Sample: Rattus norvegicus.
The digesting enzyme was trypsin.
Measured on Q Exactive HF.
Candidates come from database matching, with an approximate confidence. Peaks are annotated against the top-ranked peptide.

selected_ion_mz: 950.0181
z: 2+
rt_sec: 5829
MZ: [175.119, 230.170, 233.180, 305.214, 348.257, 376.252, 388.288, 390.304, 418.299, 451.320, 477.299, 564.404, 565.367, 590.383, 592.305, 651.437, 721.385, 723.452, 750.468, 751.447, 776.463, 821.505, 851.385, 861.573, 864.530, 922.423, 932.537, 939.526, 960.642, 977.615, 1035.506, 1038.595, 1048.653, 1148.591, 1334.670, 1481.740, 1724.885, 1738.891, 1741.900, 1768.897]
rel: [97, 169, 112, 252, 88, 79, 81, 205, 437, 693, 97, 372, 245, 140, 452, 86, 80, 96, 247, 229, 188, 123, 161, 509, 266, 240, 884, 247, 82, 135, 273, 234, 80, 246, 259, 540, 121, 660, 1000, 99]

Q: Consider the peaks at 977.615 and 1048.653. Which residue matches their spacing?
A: For a gap of 71.038, the match is alanine (A), with residue mass 71.037.

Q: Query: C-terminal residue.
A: R = arginine.

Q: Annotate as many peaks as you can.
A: y1 = 175.12, whole tag = 305.21, a1 = 390.30, b1 = 418.30, b2 = 565.37, y5 = 592.31, a3 = 723.45, b3 = 751.45, y8 = 851.39, b4 = 864.53, y9 = 922.42, b5 = 977.62, y10 = 1035.51, b6 = 1048.65, y11 = 1148.59, y12 = 1334.67, y13 = 1481.74

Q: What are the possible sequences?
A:
- [TMTpro]-IFWLLAGSDSQTTR (99%)

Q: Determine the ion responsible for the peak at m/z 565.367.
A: The identity of the m/z 565.367 peak is b2: the first 2 residues (IF), charge 1+.

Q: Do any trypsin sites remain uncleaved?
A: None present.